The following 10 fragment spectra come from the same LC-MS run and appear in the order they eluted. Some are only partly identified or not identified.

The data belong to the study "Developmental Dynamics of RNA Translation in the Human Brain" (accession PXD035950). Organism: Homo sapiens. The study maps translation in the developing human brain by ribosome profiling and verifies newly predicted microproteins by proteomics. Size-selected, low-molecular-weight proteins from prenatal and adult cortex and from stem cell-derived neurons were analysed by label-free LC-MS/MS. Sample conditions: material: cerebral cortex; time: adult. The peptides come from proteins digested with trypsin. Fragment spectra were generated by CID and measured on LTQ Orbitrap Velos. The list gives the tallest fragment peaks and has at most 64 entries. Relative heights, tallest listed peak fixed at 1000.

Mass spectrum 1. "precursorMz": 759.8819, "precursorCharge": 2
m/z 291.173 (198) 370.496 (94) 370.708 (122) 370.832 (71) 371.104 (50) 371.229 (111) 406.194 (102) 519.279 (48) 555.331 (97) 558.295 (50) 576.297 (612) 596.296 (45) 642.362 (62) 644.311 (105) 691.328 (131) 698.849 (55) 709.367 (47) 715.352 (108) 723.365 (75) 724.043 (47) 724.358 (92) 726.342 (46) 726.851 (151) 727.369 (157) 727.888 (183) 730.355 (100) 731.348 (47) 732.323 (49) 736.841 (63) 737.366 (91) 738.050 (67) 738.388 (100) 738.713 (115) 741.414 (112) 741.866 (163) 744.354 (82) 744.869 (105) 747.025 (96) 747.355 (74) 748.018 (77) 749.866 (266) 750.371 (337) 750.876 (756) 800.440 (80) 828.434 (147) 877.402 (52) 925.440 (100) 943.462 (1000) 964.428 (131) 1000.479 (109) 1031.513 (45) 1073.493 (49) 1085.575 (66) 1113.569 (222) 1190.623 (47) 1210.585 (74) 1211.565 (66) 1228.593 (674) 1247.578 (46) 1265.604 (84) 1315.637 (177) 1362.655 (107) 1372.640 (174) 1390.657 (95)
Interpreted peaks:
- y4, 406.194
- y5, 519.279
- y6, 576.297
- y7, 691.328
- y8, 877.402
- y9, 964.428
- y12, 1265.604
- y13, 1362.655
- b5, 555.331
- b6, 642.362
- b7, 828.434
- b8, 943.462
- b9, 1000.479
- b10, 1113.569
- b11, 1228.593
- b12, 1315.637
- b13, 1372.640
- y6-H2O, 558.295
- y12-H2O, 1247.578
- b8-H2O, 925.440
- b11-H2O, 1210.585
- b11-NH3, 1211.565
- a7, 800.440
- a10, 1085.575
- p-H2O++, 750.876
Shortlist: {"RPTSISWDGLDSGK": "very strong"}
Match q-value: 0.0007
Precursor neutral mass: 1517.749 Da

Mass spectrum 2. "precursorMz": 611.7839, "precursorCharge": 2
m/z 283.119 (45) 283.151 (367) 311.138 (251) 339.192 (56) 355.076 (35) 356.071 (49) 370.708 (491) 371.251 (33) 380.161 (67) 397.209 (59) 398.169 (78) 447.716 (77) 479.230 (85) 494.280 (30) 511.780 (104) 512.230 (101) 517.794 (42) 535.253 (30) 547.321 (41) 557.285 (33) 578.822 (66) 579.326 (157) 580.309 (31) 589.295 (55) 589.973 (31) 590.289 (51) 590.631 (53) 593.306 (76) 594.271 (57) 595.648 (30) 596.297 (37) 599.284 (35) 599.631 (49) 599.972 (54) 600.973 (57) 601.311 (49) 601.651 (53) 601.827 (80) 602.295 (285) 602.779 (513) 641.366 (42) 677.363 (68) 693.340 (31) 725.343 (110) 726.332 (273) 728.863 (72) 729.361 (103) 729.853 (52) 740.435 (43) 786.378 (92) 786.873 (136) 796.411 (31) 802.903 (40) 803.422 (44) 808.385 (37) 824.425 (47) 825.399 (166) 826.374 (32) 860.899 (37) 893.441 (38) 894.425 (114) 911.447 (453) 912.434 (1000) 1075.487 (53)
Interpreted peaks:
- y3, 397.209
- y4, 512.230
- y6, 726.332
- y7, 825.399
- y8, 912.434
- y9, 1075.487
- b2, 311.138
- b3, 398.169
- b7, 826.374
- y5-NH3, 594.271
- y7-NH3, 808.385
- y8-H2O, 894.425
- y8-H2O++, 447.716
- b3-H2O, 380.161
- b4-H2O, 479.230
- p-H2O++, 602.779
Shortlist: {"FYSVN(deam)VDYSK": "strong"}
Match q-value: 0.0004
Precursor neutral mass: 1221.553 Da

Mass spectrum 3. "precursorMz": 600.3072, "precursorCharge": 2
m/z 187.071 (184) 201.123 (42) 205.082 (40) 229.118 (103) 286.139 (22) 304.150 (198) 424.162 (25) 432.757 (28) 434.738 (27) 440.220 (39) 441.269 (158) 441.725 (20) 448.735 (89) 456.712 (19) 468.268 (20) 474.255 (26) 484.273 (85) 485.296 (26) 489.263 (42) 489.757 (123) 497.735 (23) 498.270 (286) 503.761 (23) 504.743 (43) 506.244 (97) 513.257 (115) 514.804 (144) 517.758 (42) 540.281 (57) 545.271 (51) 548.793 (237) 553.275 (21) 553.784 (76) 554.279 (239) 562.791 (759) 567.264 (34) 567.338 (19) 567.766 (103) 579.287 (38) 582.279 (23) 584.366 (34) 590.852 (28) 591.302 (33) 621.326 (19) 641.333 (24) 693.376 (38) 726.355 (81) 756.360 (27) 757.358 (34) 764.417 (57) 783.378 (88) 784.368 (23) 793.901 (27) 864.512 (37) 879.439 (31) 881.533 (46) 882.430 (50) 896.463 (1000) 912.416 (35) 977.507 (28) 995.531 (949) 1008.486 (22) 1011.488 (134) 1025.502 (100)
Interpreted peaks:
- y2, 205.082
- y3, 304.150
- y5, 474.255
- y6, 621.326
- b5, 579.287
- b6, 726.355
- b7, 783.378
- b8, 896.463
- b8++, 448.735
- b9, 995.531
- b9++, 498.270
- b10++, 562.791
- y2-H2O, 187.071
- y3-H2O, 286.139
- b8-NH3, 879.439
- b8-NH3++, 440.220
- b9-H2O++, 489.263
- b9-NH3++, 489.757
- b10-H2O++, 553.784
- b10-NH3++, 554.279
- p-H2O++, 591.302
- int. VE-CO, 201.123
- int. VE, 229.118
Shortlist: {"VIHDNFGIVEG": "very strong"}
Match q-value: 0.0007
Precursor neutral mass: 1198.600 Da

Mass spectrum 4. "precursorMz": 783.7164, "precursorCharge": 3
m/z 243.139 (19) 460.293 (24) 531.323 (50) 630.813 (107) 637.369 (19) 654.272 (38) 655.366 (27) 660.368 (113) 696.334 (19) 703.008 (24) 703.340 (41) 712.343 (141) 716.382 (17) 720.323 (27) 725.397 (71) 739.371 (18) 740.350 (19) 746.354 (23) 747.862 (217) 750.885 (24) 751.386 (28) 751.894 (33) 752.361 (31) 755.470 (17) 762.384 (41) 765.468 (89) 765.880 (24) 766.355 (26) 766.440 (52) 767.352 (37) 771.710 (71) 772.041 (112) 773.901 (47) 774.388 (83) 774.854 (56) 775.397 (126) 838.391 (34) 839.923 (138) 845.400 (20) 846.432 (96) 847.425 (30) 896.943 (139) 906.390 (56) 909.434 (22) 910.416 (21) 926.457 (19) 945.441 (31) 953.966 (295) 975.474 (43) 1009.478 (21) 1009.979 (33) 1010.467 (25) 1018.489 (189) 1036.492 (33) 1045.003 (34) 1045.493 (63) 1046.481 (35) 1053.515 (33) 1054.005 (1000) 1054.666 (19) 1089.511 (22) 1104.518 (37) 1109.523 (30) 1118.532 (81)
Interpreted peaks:
- y4, 460.293
- y5, 531.323
- y6, 660.368
- y7, 775.397
- y8, 846.432
- y9, 975.474
- y10, 1104.518
- y11++, 630.813
- y12++, 712.343
- y13++, 747.862
- y15++, 839.923
- y16++, 896.943
- y17++, 953.966
- y18++, 1018.489
- y19++, 1054.005
- y19+++, 703.008
- y20++, 1118.532
- b9, 926.457
- b10, 1089.511
- b13++, 752.361
- b15++, 845.400
- b17++, 945.441
- y12-H2O++, 703.340
- y18-H2O++, 1009.478
- y18-NH3++, 1009.979
- y19-H2O++, 1045.003
- y19-NH3++, 1045.493
- y20-H2O++, 1109.523
- b6-NH3, 654.272
- b7-NH3, 767.352
- b8-NH3, 838.391
- b9-NH3, 909.434
Shortlist: {"LEAENNLAAYRQ(deam)EADEATLAR": "very strong"}
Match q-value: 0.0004
Precursor neutral mass: 2348.127 Da

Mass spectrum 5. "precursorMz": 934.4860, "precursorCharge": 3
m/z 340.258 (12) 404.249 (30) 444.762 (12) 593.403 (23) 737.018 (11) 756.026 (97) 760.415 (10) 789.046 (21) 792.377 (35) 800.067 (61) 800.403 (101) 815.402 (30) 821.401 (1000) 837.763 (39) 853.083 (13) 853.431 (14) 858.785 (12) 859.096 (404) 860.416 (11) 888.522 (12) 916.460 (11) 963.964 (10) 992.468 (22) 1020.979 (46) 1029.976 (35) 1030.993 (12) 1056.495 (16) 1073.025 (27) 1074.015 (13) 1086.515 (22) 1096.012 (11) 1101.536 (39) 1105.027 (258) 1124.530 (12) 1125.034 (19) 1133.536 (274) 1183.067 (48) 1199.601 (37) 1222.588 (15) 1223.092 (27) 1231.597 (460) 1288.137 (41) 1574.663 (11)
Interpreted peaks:
- y4, 404.249
- y7, 760.415
- y8, 888.522
- y8++, 444.762
- y16++, 963.964
- y17++, 992.468
- y18++, 1020.979
- y19++, 1056.495
- y20++, 1105.027
- y21++, 1133.536
- y22++, 1183.067
- y23++, 1231.597
- y23+++, 821.401
- y24++, 1288.137
- y24+++, 859.096
- b3, 340.258
- b6, 593.403
- b22++, 1199.601
- y20-CH4SO++, 1073.025
- y20-H2O++, 1096.012
- y21-CH4SO++, 1101.536
- y21-H2O++, 1124.530
- y21-NH3++, 1125.034
- y23-H2O++, 1222.588
- y23-NH3++, 1223.092
Shortlist: {"LILPVGPAGGN(deam)QM(ox)LEQYDKLQDGSIK": "very weak", "LILPVGPAGGNQ(deam)M(ox)LEQYDKLQDGSIK": "very weak", "LILPVGPAGGNQM(ox)LEQ(deam)YDKLQDGSIK": "very weak"}
Too few site-determining ions to place the modification firmly.
Precursor neutral mass: 2800.436 Da

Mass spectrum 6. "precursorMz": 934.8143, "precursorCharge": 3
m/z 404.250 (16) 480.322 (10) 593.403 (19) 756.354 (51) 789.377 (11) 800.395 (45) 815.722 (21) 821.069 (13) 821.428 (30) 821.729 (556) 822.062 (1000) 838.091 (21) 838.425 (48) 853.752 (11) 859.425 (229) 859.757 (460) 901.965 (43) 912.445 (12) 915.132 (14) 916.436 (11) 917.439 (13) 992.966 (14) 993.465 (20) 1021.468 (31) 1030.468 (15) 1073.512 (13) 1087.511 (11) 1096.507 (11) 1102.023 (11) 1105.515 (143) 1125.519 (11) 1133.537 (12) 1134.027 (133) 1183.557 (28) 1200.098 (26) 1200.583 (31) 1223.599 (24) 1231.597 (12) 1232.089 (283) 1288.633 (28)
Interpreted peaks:
- y4, 404.250
- y17++, 992.966
- y18++, 1021.468
- y20++, 1105.515
- y21++, 1134.027
- y22++, 1183.557
- y23++, 1232.089
- y23+++, 821.729
- y24++, 1288.633
- y24+++, 859.425
- b6, 593.403
- b22++, 1200.098
- y20-CH4SO++, 1073.512
- y20-H2O++, 1096.507
- y21-CH4SO++, 1102.023
- y21-NH3++, 1125.519
- y23+++ isotope, 822.062
- y24+++ isotope, 859.757
- y17++ isotope, 993.465
Shortlist: {"LILPVGPAGGN(deam)Q(deam)M(ox)LEQYDKLQDGSIK": "very weak", "LILPVGPAGGN(deam)QM(ox)LEQ(deam)YDKLQDGSIK": "very weak", "LILPVGPAGGN(deam)QM(ox)LEQYDKLQ(deam)DGSIK": "very weak", "LILPVGPAGGNQ(deam)M(ox)LEQ(deam)YDKLQDGSIK": "very weak"}
Too few site-determining ions to place the modification firmly.
Precursor neutral mass: 2801.421 Da

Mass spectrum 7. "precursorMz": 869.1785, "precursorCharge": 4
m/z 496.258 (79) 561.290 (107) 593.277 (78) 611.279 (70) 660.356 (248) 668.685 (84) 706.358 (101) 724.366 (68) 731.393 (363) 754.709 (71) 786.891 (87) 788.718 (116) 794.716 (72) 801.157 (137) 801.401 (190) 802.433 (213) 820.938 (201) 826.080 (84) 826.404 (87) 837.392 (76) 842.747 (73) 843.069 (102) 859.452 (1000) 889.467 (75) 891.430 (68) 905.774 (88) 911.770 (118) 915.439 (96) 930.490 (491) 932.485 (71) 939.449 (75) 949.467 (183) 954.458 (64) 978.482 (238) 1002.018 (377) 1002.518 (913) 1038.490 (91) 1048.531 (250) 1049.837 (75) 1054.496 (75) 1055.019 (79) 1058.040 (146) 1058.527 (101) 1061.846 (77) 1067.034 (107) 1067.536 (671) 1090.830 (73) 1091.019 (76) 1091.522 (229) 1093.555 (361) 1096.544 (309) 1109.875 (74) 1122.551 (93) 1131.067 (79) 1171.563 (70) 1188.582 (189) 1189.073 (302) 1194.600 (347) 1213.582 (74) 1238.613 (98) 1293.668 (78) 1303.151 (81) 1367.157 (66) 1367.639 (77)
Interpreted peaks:
- y5, 561.290
- y6, 660.356
- y7, 731.393
- y8, 802.433
- y9, 859.452
- y10, 930.490
- y11, 1093.555
- y12, 1194.600
- y13, 1293.668
- y16++, 820.938
- y17++, 889.467
- y19++, 1002.518
- y19+++, 668.685
- y21++, 1131.067
- y22++, 1188.582
- y25++, 1367.157
- y25+++, 911.770
- y26+++, 949.467
- y27+++, 978.482
- y29+++, 1048.531
- y30+++, 1067.536
- y31+++, 1096.544
- b11, 1213.582
- b19++, 1091.019
- b24+++, 891.430
- b31+++, 1109.875
- y20-NH3++, 1058.040
- y21-NH3++, 1122.551
Shortlist: {"WSGPLSLQ(deam)EVDEQPQ(deam)HPLHVTYAGAAVDELGK": "weak", "WSGPLSLQEVDEQ(deam)PQ(deam)HPLHVTYAGAAVDELGK": "very weak", "WSGPLSLQ(deam)EVDEQ(deam)PQHPLHVTYAGAAVDELGK": "very weak"}
Too few site-determining ions to place the modification firmly.
Precursor neutral mass: 3472.685 Da

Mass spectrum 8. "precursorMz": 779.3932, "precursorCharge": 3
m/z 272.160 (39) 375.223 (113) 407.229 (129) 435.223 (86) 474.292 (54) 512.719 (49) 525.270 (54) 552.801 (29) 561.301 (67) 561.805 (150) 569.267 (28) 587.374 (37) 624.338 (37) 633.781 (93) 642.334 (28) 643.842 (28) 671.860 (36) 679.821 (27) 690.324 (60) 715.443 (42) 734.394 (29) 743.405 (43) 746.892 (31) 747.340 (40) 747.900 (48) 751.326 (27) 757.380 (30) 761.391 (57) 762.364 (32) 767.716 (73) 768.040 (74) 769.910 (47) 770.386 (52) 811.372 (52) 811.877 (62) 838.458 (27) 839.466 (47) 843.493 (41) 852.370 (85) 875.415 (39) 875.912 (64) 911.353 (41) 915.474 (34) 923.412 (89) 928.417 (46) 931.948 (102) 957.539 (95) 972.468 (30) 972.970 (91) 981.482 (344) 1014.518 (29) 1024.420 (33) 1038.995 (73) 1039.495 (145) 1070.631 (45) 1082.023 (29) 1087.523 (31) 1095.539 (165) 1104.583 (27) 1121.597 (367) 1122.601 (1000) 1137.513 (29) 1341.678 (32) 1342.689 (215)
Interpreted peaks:
- y3, 375.223
- y4, 474.292
- y5, 587.374
- y6, 715.443
- y7, 843.493
- y8, 957.539
- y9, 1070.631
- b9, 911.353
- b10, 1024.420
- b10++, 512.719
- b11, 1137.513
- b11++, 569.267
- b12++, 633.781
- b13++, 690.324
- b14++, 747.340
- b15++, 811.372
- b16++, 875.415
- b17++, 931.948
- b18++, 981.482
- b19++, 1038.995
- b20++, 1095.539
- b18-H2O++, 972.468
- b18-NH3++, 972.970
- b15++ isotope, 811.877
- b16++ isotope, 875.912
- b19++ isotope, 1039.495
Shortlist: {"N(deam)GGHETDAQILELNQQLVDLK": "moderate", "NGGHETDAQ(deam)ILELNQQLVDLK": "very weak"}
Too few site-determining ions to place the modification firmly.
Precursor neutral mass: 2335.158 Da

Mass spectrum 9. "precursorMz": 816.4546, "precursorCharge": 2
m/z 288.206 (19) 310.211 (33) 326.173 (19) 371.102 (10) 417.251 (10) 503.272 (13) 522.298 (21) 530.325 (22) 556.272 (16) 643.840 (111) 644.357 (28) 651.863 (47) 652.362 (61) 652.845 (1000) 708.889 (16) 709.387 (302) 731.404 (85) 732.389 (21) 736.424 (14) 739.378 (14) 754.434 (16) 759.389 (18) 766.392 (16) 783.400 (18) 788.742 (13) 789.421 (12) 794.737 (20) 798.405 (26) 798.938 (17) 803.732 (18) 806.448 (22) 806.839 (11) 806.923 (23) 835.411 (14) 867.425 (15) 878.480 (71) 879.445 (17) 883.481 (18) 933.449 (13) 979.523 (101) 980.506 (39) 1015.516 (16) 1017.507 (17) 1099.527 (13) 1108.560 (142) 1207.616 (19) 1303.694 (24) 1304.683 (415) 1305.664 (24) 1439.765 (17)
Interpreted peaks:
- y2, 288.206
- y3, 417.251
- y4, 530.325
- y6, 731.404
- y7, 878.480
- y8, 979.523
- y9, 1108.560
- y10, 1207.616
- y11, 1304.683
- y11++, 652.845
- y12++, 709.387
- b7, 754.434
- y11-H2O++, 643.840
- b3-H2O, 310.211
- b7-H2O, 736.424
- b8-H2O, 883.481
- b13-H2O, 1439.765
- int. PVQ(deam), 326.173
Shortlist: {"ITIPVQ(deam)TFSNLQ(deam)IR": "strong"}
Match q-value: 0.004
Precursor neutral mass: 1630.895 Da

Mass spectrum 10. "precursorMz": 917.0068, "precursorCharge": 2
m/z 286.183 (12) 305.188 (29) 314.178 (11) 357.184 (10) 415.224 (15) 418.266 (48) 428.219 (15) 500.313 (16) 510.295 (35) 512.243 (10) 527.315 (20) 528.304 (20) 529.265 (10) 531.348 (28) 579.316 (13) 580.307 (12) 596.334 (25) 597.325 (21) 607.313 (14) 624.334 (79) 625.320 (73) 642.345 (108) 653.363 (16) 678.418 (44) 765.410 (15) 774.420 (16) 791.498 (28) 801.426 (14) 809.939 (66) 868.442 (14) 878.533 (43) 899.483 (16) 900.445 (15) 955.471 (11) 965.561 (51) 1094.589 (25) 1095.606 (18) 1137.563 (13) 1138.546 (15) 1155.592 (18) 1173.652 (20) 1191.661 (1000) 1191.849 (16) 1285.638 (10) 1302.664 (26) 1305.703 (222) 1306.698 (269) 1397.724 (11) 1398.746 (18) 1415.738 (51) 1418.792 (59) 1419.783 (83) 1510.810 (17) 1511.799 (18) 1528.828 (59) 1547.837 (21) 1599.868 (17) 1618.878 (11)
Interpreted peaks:
- y3, 305.188
- y4, 418.266
- y5, 531.348
- y6, 678.418
- y7, 791.498
- y8, 878.533
- y9, 965.561
- y11, 1191.661
- y11++, 596.334
- y12, 1305.703
- y12++, 653.363
- y13, 1418.792
- y14, 1547.837
- y14++, 774.420
- y15, 1618.878
- y15++, 809.939
- b4, 415.224
- b5, 528.304
- b6, 642.345
- b8, 868.442
- b9, 955.471
- b11, 1155.592
- b12, 1302.664
- b13, 1415.738
- b14, 1528.828
- b15, 1599.868
- y11-H2O, 1173.652
- y14-H2O++, 765.410
- y15-NH3++, 801.426
- b5-H2O, 510.295
- b6-H2O, 624.334
- b6-NH3, 625.320
- b11-H2O, 1137.563
- b11-NH3, 1138.546
- b12-NH3, 1285.638
- b13-H2O, 1397.724
- b14-H2O, 1510.810
- b14-NH3, 1511.799
- y12 isotope, 1306.698
- y13 isotope, 1419.783
Shortlist: {"TLAQ(deam)LNPESSLFIIASK": "very strong"}
Precursor neutral mass: 1831.999 Da